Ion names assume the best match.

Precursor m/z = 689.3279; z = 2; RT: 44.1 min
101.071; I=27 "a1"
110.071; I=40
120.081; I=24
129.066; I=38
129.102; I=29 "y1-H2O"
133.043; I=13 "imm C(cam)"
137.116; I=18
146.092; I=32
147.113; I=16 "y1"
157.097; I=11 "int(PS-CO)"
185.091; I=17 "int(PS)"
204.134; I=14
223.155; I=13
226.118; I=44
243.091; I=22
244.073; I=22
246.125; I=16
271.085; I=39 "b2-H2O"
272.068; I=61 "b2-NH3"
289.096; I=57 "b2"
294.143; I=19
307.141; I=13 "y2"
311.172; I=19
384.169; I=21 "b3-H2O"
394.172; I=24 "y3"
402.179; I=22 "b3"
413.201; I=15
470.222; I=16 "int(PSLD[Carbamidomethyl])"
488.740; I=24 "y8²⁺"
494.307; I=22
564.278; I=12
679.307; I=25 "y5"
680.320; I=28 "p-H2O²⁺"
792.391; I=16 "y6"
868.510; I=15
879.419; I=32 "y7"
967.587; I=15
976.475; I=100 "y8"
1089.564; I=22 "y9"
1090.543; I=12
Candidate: QC[Carbamidomethyl]LPSLD[Carbamidomethyl]LSC[Carbamidomethyl]K
Reliability: 0.35
Could also be: none found
Neutral mass: 1376.641 Da

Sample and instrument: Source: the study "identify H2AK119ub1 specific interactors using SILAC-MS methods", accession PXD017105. Species sampled: Homo sapiens. Sample conditions: strain: HEK293T; material: nuclear extract pull-down; extract: mononucleosome pull-down, in-gel digest; bait: H2AK119ub1 mononucleosome and unmodified H2A mononucleosome mixed. The proteins were cleaved with trypsin. Spectra were acquired by HCD fragmentation; the instrument was Q Exactive.